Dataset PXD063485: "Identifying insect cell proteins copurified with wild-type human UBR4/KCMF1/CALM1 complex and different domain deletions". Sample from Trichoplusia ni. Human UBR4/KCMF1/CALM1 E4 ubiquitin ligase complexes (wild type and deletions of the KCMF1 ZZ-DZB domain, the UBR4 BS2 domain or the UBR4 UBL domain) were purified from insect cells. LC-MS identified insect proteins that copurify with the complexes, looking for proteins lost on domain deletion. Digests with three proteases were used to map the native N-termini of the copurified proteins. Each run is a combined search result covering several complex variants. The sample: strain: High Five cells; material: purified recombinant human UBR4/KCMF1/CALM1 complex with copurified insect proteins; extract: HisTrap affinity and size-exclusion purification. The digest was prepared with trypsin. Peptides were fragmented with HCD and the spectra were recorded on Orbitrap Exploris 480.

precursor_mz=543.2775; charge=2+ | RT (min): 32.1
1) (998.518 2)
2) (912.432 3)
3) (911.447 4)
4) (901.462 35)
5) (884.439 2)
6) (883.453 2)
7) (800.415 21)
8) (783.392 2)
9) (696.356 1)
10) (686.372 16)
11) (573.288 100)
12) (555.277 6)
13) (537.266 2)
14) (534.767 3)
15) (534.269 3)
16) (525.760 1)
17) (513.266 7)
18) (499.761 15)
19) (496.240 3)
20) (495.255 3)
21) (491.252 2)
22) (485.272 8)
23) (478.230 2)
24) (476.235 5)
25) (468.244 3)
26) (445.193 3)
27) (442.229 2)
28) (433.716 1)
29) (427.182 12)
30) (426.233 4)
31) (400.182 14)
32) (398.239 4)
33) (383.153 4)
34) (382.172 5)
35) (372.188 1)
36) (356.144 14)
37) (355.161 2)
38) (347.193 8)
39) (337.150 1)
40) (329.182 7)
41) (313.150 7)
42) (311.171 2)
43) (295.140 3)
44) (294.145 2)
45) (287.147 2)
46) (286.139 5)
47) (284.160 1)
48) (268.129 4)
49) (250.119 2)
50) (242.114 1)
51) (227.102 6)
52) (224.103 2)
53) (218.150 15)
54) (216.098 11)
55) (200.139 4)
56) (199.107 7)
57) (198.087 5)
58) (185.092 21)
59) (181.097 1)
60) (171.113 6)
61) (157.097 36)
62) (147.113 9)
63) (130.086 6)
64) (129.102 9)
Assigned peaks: 147.11 [y1 +K] | 218.15 [y2 +A] | 347.19 [y3 +E] | 476.24 [y4 +E] | 573.29 [y5 +P] | 287.15 [y5++] | 686.37 [y6 +I] | 800.42 [y7 +N] | 901.46 [y8 +T] | 998.52 [y9 +P] | 499.76 [y9++] | 185.09 [b2 +SP] | 286.14 [b3 +T] | 400.18 [b4 +N] | 513.27 [b5 +I] | 129.10 [y1-H2O] | 130.09 [y1-NH3] | 200.14 [y2-H2O] | 329.18 [y3-H2O] | 555.28 [y5-H2O] | 783.39 [y7-NH3] | 883.45 [y8-H2O] | 884.44 [y8-NH3] | 442.23 [y8-H2O++] | 491.25 [y9-NH3++] | 268.13 [b3-H2O] | 382.17 [b4-H2O] | 383.15 [b4-NH3] | 495.26 [b5-H2O] | 496.24 [b5-NH3] | 157.10 [a2] | 372.19 [a4] | 485.27 [a5] | 534.27 [precursor-H2O++] | 534.77 [precursor-NH3++] | 171.11 [int PT-CO] | 181.10 [int PT-H2O] | 198.09 [int TN-H2O] | 199.11 [int PT] | 216.10 [int TN] | 227.10 [int PE] | 295.14 [int PTN-H2O] | 313.15 [int PTN] | 356.14 [int PEE] | 426.23 [int PTNI] | 427.18 [int PEEA]
Sequences that fit: {"SPTNIPEEAK": 0.99}
Mods: none
Molecular formula: C46H76N12O18
Precursor error: +0.4 ppm
Bonds covered: 9 of 9
From protein: Longitudinals lacking protein, isoforms F/I/K/T-like isoform X4 (LOC113498135, A0A7E5VZX1)